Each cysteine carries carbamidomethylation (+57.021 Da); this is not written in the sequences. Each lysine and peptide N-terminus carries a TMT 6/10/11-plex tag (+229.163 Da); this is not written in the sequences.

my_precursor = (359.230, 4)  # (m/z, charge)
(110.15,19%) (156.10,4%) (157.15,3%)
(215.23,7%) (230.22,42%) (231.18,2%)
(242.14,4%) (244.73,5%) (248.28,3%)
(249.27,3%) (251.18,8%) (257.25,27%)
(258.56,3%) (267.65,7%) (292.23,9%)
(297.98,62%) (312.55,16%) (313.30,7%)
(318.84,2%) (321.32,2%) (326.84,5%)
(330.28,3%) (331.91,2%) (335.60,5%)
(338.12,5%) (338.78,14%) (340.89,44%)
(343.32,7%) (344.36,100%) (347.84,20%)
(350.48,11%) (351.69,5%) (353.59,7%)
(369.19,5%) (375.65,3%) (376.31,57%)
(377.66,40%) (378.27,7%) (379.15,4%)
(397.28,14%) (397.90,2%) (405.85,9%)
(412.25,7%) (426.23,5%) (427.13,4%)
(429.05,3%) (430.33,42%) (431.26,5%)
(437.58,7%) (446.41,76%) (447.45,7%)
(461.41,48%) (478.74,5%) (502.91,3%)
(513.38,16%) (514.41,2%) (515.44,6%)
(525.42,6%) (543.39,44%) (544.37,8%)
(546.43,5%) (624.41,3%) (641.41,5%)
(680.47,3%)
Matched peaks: 376.31 -> y1 +K, 513.38 -> y2 +H, 257.25 -> y2^2+, 641.41 -> y3 +Q, 377.66 -> y4^2+ +L, 446.41 -> y5^2+ +H, 297.98 -> y5^3+, 343.32 -> b1 +L, 430.33 -> b2 +S, 543.39 -> b3 +I, 680.47 -> b4 +H, 340.89 -> b4^2+, 397.28 -> b5^2+ +L, 461.41 -> b6^2+ +Q, 515.44 -> a3, 110.15 -> imm H, 431.26 -> b2 M+1, 514.41 -> y2 M+1, 544.37 -> b3 M+1
Candidate: LSIHLQHK - almost certain, 99%
PTMs: only the fixed ones
Elemental formula: C60[13C]8H114N16[15N]2O15
Theoretical neutral mass: 1432.8920 Da
Bond coverage: 7 of 7
Taxon: Homo sapiens
Neutral mass: 1432.891 Da

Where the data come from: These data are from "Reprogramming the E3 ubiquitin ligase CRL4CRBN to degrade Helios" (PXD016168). Sample organism: Homo sapiens. Sample conditions: run type: fraction series; strain: Jurkat; material: cells; health: T-cell acute lymphoblastic leukemia cell line; time: 4 hours; tmt channels: vehicle (DMSO) x3, ALV1 1 µM, ALV2 1 µM; fraction: 9. Cleaved with trypsin. Note that the data were acquired on Orbitrap Fusion Lumos with CID fragmentation. The fragment scans are low resolution (about ±0.5 m/z).